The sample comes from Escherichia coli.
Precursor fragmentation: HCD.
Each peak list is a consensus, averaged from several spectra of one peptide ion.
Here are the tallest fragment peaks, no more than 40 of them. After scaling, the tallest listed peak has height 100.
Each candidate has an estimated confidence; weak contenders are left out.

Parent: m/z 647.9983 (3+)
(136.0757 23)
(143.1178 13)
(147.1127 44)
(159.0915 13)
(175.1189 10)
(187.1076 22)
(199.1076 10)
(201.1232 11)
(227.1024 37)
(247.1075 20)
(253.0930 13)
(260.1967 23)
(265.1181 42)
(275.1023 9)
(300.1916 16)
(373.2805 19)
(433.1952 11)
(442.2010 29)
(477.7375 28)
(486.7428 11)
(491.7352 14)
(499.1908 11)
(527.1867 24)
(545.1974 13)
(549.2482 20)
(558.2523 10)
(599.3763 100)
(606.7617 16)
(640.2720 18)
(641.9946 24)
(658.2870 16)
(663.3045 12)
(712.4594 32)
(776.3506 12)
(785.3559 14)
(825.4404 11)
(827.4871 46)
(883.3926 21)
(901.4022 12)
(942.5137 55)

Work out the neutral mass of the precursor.
M = (m/z − 1.00728) × 3 = 1940.973 Da.

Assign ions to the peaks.
y1 = 147.1127; y2 = 260.1967; y3 = 373.2805; y5 = 599.3763; y5²⁺ = 300.1916; y6 = 712.4594; y7 = 827.4871; y8 = 942.5137; y14²⁺ = 825.4404; b4 = 545.1974; b5 = 658.2870; b7 = 901.4022; b9²⁺ = 558.2523; b13²⁺ = 785.3559; b2-H2O = 275.1023; b4-H2O = 527.1867; b5-H2O = 640.2720; b7-H2O = 883.3926; b7-H2O²⁺ = 442.2010; b8-H2O²⁺ = 491.7352; b9-H2O²⁺ = 549.2482; b10-H2O²⁺ = 606.7617; b11-H2O²⁺ = 663.3045; b13-H2O²⁺ = 776.3506; a2 = 265.1181; precursor-H2O³⁺ = 641.9946; internal PE-CO = 199.1076; internal PE = 227.1024; internal DH = 253.0930; Imm-Y = 136.0757

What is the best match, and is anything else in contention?
EYDHIKDVN[Deamidated]DLPELLK (0.99)

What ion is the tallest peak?
mz=599.3763; ion=y5; description=the last 5 residues (PELLK), charge 1+

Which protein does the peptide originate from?
Inorganic pyrophosphatase (ppa, P0A7A9), residues 117 to 132.

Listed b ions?
b4, b5, b7, b9 and b13.